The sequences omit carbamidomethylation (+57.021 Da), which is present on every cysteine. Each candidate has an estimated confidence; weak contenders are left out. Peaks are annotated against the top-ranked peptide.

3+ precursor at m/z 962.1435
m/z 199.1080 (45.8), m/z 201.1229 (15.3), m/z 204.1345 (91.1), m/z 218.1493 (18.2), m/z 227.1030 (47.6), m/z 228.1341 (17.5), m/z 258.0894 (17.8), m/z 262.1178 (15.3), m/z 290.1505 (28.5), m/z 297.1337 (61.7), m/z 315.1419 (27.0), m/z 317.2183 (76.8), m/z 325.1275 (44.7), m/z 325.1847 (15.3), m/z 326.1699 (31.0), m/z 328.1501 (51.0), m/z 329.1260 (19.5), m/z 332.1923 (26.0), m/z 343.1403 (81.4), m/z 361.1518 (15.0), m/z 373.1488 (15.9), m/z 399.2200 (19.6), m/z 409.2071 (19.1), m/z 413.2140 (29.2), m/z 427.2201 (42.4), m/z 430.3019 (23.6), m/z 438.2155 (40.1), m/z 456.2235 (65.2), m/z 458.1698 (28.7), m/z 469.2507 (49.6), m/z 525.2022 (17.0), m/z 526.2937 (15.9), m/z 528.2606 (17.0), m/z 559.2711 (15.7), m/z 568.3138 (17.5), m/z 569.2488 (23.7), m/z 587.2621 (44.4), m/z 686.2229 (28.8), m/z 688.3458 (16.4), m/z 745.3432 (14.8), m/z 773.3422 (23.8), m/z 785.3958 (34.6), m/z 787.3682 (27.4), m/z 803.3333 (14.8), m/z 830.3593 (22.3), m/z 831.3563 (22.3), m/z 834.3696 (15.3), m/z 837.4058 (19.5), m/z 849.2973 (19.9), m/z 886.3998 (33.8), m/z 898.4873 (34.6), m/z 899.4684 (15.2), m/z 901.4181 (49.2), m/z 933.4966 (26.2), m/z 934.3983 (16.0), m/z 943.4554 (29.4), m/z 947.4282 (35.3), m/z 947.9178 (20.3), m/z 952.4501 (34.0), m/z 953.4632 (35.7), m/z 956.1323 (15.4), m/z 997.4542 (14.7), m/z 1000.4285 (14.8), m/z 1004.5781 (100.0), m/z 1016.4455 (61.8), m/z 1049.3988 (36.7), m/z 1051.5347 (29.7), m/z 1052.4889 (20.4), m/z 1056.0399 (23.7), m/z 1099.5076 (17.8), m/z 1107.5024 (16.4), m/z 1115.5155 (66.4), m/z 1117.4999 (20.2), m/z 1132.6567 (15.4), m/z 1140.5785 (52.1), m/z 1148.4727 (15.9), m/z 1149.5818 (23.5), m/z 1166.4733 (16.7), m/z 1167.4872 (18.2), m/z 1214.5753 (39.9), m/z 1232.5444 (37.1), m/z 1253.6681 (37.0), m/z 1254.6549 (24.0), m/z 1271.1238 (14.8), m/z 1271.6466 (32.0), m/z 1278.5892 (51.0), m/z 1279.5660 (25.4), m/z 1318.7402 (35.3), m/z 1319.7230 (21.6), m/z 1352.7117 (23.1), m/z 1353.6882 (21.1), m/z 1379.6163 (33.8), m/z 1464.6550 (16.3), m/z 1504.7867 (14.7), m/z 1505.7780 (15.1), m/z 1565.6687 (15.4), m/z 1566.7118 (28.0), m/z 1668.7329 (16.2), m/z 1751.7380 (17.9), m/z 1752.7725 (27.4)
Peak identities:
* 204.1345 = y2 +GK
* 317.2183 = y3 +I
* 430.3019 = y4 +I
* 1004.5781 = y9
* 1132.6567 = y10 +K
* 1318.7402 = y12 +GE
* 1504.7867 = y13 +W
* 1056.0399 = y19^2+
* 1271.1238 = y22^2+ +LMW
* 831.3563 = b6
* 1566.7118 = b12
* 1752.7725 = b14 +GE
* 332.1923 = y6-NH3^2+
* 1140.5785 = y20-NH3^2+
* 956.1323 = p-H2O^3+
* 1505.7780 = y13 iso1
Sequences that fit: {"(+43.01)-HYLMWGLSSDFWGEKPNLSYIIGK": "30%"}
Neutral mass: 2883.409 Da

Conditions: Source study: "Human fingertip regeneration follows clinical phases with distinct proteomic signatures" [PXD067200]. Biological source: Homo sapiens. Sample conditions: material: wound fluid; clinical group: fingertip amputation wound; treatment: silicone finger cap. The digest was prepared with trypsin. Measurements were performed with Q Exactive HF as the instrument.